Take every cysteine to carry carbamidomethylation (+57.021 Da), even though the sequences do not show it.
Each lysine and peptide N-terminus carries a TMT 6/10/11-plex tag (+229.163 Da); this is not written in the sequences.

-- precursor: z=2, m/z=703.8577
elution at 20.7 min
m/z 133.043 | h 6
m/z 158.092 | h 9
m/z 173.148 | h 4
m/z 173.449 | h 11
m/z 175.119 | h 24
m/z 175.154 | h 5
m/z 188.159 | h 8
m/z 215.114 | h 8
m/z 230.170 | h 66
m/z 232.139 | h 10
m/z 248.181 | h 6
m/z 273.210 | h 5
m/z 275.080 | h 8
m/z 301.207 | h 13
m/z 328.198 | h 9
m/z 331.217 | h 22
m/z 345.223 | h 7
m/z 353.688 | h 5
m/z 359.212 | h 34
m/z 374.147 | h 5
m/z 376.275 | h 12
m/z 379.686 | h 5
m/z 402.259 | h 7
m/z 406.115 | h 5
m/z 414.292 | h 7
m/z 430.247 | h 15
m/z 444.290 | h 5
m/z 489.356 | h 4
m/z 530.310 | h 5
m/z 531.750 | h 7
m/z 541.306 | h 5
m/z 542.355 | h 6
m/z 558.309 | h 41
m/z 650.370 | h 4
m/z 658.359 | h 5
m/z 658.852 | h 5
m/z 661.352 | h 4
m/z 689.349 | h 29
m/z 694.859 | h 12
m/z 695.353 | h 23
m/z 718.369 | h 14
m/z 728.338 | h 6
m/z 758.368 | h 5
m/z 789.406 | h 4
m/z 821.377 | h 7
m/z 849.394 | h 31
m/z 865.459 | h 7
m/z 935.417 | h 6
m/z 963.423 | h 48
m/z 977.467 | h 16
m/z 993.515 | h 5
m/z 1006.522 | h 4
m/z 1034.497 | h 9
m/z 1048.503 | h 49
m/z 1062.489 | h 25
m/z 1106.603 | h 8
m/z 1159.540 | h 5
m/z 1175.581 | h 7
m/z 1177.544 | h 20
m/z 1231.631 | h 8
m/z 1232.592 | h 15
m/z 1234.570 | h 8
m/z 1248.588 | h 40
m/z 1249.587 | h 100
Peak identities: 175.119: y1 +R, 232.139: y2 +G, 345.223: y3 +L, 444.290: y4 +V, 718.369: y6 +CN, 977.467: y8 +QM, 1048.503: y9 +A, 359.212: b1 +E, 430.247: b2 +A, 558.309: b3 +Q, 689.349: b4 +M, 963.423: b6 +CN, 1062.489: b7 +V, 1175.581: b8 +L, 1232.592: b9 +G, 158.092: y1-NH3, 215.114: y2-NH3, 328.198: y3-NH3, 541.306: y5-NH3, 331.217: a1, 402.259: a2, 530.310: a3, 661.352: a4, 1034.497: a7, 694.859: prec-H2O(2+), 695.353: prec-NH3(2+), 275.080: int CN, 374.147: int CNV, 133.043: immonium C(cam), 230.170: intact tag
Assignment: EAQMCNVLGR
Probability correct: 99%
Formula: C54[13C]4H100N17[15N]O18S2
Calculated mass: 1405.7009 Da
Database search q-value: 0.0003
Protein: Transmembrane 9 superfamily member 9 (TMN9, Q9C5N2)
Residues: 100-109
Organism: Arabidopsis thaliana
Residues the ladder does not order: C5-N6

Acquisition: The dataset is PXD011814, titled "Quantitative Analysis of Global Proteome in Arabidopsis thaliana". Sample origin: Arabidopsis thaliana. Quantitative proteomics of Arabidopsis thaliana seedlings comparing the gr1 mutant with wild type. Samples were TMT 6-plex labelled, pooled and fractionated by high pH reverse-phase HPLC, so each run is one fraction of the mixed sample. The digesting enzyme was trypsin. Data were collected with HCD fragmentation on Q Exactive.